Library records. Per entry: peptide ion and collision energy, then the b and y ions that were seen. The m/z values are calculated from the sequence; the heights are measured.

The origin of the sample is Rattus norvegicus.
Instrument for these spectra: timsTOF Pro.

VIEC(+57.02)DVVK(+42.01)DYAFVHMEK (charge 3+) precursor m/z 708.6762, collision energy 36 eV
213.16 / 736 b2, 276.16 / 627 y2, 342.20 / 618 b3
407.20 / 545 y3, 502.23 / 209 b4, 512.75 / 364 y8^2
544.25 / 1000 y4, 570.26 / 682 y9^2, 617.26 / 709 b5
632.30 / 327 b10^2, 643.32 / 727 y5, 655.32 / 709 y10^2
704.85 / 473 y11^2, 716.33 / 191 b6, 754.38 / 91 y12^2
790.39 / 582 y6, 811.90 / 600 y13^2, 861.43 / 509 y7
891.91 / 473 y14^2, 956.43 / 436 y15^2, 985.50 / 327 b8
1012.98 / 582 y16^2, 1024.49 / 227 y8, 1139.52 / 391 y9
1309.62 / 182 y10, 1408.69 / 527 y11, 1507.76 / 382 y12

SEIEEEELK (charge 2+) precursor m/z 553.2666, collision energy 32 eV
217.08 / 928 b2, 389.24 / 773 y3, 518.28 / 546 y4
588.25 / 619 b5, 647.32 / 773 y5, 717.29 / 680 b6
776.37 / 1000 y6, 846.34 / 536 b7, 959.42 / 505 b8

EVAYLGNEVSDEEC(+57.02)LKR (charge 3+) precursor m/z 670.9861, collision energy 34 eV
229.12 / 251 b2, 300.16 / 234 b3, 416.30 / 132 y3
463.22 / 165 b4, 518.74 / 284 y8^2, 568.27 / 341 y9^2
576.30 / 159 b5, 632.80 / 207 y10^2, 689.82 / 371 y11^2
705.37 / 123 y5, 718.33 / 1000 y12^2, 747.37 / 93 b7
774.87 / 770 y13^2, 834.41 / 293 y6, 856.40 / 353 y14^2
876.41 / 213 b8, 891.92 / 482 y15^2, 949.44 / 114 y7
1036.47 / 479 y8, 1135.54 / 198 y9, 1264.58 / 99 y10
1435.65 / 135 y12

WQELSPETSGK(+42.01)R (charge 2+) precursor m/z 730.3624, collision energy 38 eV
315.15 / 271 b2, 402.25 / 338 y3, 444.19 / 367 b3
489.28 / 538 y4, 557.27 / 286 b4, 590.33 / 257 y5
644.30 / 600 b5, 719.37 / 167 y6, 816.42 / 1000 y7
870.40 / 195 b7, 903.45 / 462 y8, 971.45 / 219 b8
1016.54 / 657 y9, 1145.58 / 267 y10, 1273.64 / 281 y11

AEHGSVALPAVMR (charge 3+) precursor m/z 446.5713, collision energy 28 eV
287.16 / 116 y5^2, 405.23 / 468 y3, 476.26 / 416 y4
482.20 / 503 b5, 573.32 / 474 y5, 581.27 / 538 b6
652.30 / 1000 b7, 686.40 / 260 y6, 757.44 / 370 y7
765.39 / 422 b8

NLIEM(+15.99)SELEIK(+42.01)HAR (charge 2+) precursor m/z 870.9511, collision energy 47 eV
228.13 / 659 b2, 341.22 / 1000 b3, 383.21 / 602 y3
470.26 / 862 b4, 553.32 / 618 y4, 617.30 / 585 b5
666.40 / 789 y5, 704.33 / 350 b6, 795.45 / 285 y6
908.53 / 406 y7, 1037.57 / 244 y8, 1075.50 / 447 b9
1124.61 / 195 y9, 1188.58 / 350 b10, 1271.64 / 423 y10
1400.68 / 797 y11